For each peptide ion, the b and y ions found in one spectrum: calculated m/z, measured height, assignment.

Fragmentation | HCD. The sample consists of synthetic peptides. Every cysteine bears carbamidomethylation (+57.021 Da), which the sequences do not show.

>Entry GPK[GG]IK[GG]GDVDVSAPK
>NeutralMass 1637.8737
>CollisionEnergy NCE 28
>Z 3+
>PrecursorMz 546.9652
Product m/z  Abundance %  label
616.33  100.0  y6
565.30  66.0  y10++
887.45  66.0  y9
244.17  65.0  y2
397.22  59.0  b3
510.30  59.0  b4
501.30  42.0  y5
402.23  39.0  y4
715.40  38.0  y7
376.72  37.0  b5++
462.75  24.0  b7++
621.84  24.0  y11++
512.28  20.0  b8++
742.91  18.0  y12++
830.43  17.0  y8
569.80  15.0  b9++
315.20  13.0  y3
155.08  9.0  b2
752.44  9.0  b5
147.11  7.0  y1
405.24  6.0  b6++
619.33  6.0  b10++
924.49  6.0  b7
358.20  5.0  y7++
698.36  5.0  b12++
791.43  5.0  y13++
662.85  3.0  b11++
809.46  3.0  b6
1129.58  2.0  y10
251.16  1.0  y5++
1023.56  1.0  b8
1242.67  1.0  y11

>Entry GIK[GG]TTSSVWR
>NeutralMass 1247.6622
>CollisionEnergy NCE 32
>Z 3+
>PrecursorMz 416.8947
Product m/z  Abundance %  label
361.20  100.0  y2
634.33  97.0  y5
175.12  92.0  y1
547.30  84.0  y4
460.27  54.0  y3
735.38  35.0  y6
836.43  23.0  y7
171.11  16.0  b2
413.25  14.0  b3
514.30  11.0  b4
230.64  5.0  y3++
615.35  5.0  b5

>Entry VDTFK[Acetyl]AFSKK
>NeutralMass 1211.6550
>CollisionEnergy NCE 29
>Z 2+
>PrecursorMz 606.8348
Product m/z  Abundance %  label
499.79  100.0  y8++
557.30  82.0  y9++
750.45  52.0  y6
998.57  48.0  y8
580.35  41.0  y5
897.52  38.0  y7
1113.59  38.0  y9
215.10  36.0  b2
147.11  33.0  y1
362.24  20.0  y3
509.31  19.0  y4
316.15  14.0  b3
449.26  14.0  y7++
275.21  6.0  y2
633.32  5.0  b5

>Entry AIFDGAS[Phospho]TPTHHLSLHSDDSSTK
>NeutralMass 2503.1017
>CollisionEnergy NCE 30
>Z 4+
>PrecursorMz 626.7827
Product m/z  Abundance %  label
831.40  100.0  y15++
185.13  90.0  b2
686.64  68.0  y19+++
774.00  64.0  y21+++
724.98  44.0  y20+++
739.31  37.0  y7
881.92  33.0  y16++
422.22  27.0  y4
438.69  26.0  y8++
588.28  26.0  y16+++
876.37  25.0  y8
147.11  19.0  y1
595.29  16.0  y11++
663.82  16.0  y12++
618.28  14.0  b17+++
732.35  14.0  y13++
1076.49  14.0  y10
537.25  12.0  y5
1029.45  12.0  y19++
439.19  11.0  b12+++
965.42  11.0  y17++
248.16  10.0  y2
495.23  10.0  y9++
538.75  8.0  y10++
782.87  8.0  y14++
989.45  8.0  y9
554.60  7.0  y15+++
652.28  7.0  y6
1189.57  7.0  y11
332.20  6.0  b3
1326.63  5.0  y12
643.95  4.0  y17+++
335.19  3.0  y3

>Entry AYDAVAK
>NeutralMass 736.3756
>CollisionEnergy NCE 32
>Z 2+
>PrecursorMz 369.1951
Product m/z  Abundance %  label
218.15  100.0  y2
503.28  67.0  y5
147.11  42.0  y1
350.13  37.0  b3
388.26  30.0  y4
317.22  28.0  y3
666.35  16.0  y6
235.11  11.0  b2

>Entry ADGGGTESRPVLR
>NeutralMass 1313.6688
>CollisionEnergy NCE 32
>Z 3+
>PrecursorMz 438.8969
Product m/z  Abundance %  label
564.81  100.0  y11++
622.32  33.0  y12++
507.79  16.0  y9++
536.30  15.0  y10++
364.23  13.0  y6++
187.07  12.0  b2
175.12  10.0  y1
484.32  8.0  y4
479.28  5.0  y8++
428.75  4.0  y7++

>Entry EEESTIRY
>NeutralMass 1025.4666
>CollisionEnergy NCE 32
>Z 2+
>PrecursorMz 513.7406
Product m/z  Abundance %  label
639.35  100.0  y5
768.39  86.0  y6
338.18  49.0  y2
552.31  48.0  y4
451.27  43.0  y3
259.09  14.0  b2
897.43  7.0  y7
182.08  6.0  y1
388.14  3.0  b3

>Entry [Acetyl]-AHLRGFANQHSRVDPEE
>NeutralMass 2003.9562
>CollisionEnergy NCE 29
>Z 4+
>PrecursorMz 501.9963
Product m/z  Abundance %  label
544.61  100.0  b14+++
148.06  39.0  y1
619.97  25.0  b16+++
816.41  16.0  b14++
576.96  14.0  b15+++
374.16  11.0  y3
519.27  7.0  b9++
455.24  6.0  b8++
473.24  6.0  b12+++
251.11  5.0  b2
631.31  5.0  b11++
362.70  3.0  b6++
398.22  3.0  b7++
821.39  3.0  y14++
831.38  3.0  y7
909.47  3.0  b8
260.65  2.0  b4++
277.10  2.0  y2
392.20  2.0  b10+++
506.27  2.0  b13+++
585.62  2.0  y15+++
587.80  2.0  b10++
709.36  2.0  b12++
795.43  2.0  b7
864.94  2.0  b15++
1037.53  2.0  b9
421.21  1.0  b11+++
724.39  1.0  b6

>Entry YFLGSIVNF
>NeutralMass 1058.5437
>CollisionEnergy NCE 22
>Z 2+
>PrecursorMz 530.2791
Product m/z  Abundance %  label
166.09  100.0  y1
280.13  72.0  y2
681.36  39.0  b6
749.42  20.0  y7
780.43  20.0  b7
311.14  19.0  b2
379.20  14.0  y3
568.28  14.0  b5

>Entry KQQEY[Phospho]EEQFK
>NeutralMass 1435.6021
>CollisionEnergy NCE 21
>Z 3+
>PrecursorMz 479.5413
Product m/z  Abundance %  label
680.33  100.0  y5
514.26  92.0  b4
551.28  92.0  y4
294.18  48.0  y2
379.15  46.0  b5++
385.22  42.0  b3
147.11  38.0  y1
422.24  36.0  y3
757.29  36.0  b5
923.35  36.0  y6
257.16  32.0  b2
462.18  32.0  y6++
443.67  16.0  b6++
526.70  13.0  y7++
886.33  13.0  b6
508.19  12.0  b7++
590.73  12.0  y8++
257.63  10.0  b4++

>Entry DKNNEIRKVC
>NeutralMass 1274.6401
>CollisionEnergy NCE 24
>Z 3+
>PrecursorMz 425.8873
Product m/z  Abundance %  label
516.77  100.0  y8++
338.20  60.0  y5++
179.05  20.0  y1
459.74  15.0  y7++
549.31  10.0  b9++
601.26  10.0  b5
244.13  5.0  b2

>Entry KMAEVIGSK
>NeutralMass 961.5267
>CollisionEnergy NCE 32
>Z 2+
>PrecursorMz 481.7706
Product m/z  Abundance %  label
703.40  100.0  y7
834.44  97.7  y8
291.17  42.5  y3
404.25  36.8  y4
503.32  20.7  y5
147.11  17.2  y1
234.14  14.9  y2
632.36  13.8  y6
559.29  10.3  b5
816.43  8.0  b8
260.14  5.7  b2
460.22  4.6  b4
672.37  4.6  b6
729.40  4.6  b7

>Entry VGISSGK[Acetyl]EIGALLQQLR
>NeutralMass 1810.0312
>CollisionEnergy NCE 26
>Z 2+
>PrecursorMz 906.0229
Product m/z  Abundance %  label
898.55  100.0  y8
1140.67  44.0  y10
1011.63  43.0  y9
657.40  24.0  y5
544.32  22.0  y4
770.49  22.0  y6
1367.80  22.0  y12
913.50  20.0  b9
800.41  18.0  b8
841.53  18.0  y7
1454.83  18.0  y13
771.44  16.0  y14++
416.26  15.0  y3
1310.78  11.0  y11
671.37  10.0  b7
175.12  9.0  y1
1041.56  9.0  b11
288.20  8.0  y2
1154.64  8.0  b12
1541.86  8.0  y14
357.21  6.0  b4
827.98  5.0  y15++
856.49  5.0  y16++
970.52  5.0  b10
1267.73  5.0  b13
270.18  4.0  b3
501.27  3.0  b6
727.92  3.0  y13++
1395.78  3.0  b14
1523.84  3.0  b15
655.89  1.0  y11++
1636.93  1.0  b16